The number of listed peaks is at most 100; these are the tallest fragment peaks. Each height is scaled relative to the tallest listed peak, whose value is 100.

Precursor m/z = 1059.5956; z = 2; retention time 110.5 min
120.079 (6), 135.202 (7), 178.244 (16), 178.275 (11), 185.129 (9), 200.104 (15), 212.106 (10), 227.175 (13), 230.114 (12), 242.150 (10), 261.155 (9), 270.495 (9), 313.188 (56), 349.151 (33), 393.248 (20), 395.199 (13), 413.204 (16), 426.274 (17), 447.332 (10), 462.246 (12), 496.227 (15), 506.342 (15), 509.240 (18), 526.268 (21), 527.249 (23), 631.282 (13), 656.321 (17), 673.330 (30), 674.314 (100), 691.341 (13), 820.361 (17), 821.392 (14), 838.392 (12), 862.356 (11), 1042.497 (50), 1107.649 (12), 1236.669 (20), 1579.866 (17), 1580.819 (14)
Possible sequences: {"LAQLLDDLEFNQVIIFVK": 0.90}
Theoretical neutral mass: 2117.1772 Da | Error: -0.3 ppm | Bonds covered: 7 of 17 | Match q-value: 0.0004 | Observed mass: 2117.177 Da
What each peak is: 120.079 = F immonium | 185.129 = b2 | 313.188 = b3 | 393.248 = y3 | 426.274 = b4 | 506.342 = y4 | 1107.649 = y9 | 1579.866 = y13

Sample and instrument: Yeast (Saccharomyces cerevisiae) strains expressing HA-tagged Tom40 or a Tom40-18 variant were compared with a pdr5-deletion strain carrying the empty p426-ADH vector, four replicates each. The design likely probes proteins associated with the mitochondrial outer membrane translocase Tom40. Recorded for this sample: organism: Saccharomyces cerevisiae. Peptides were produced with trypsin as the protease. Precursors were fragmented using HCD.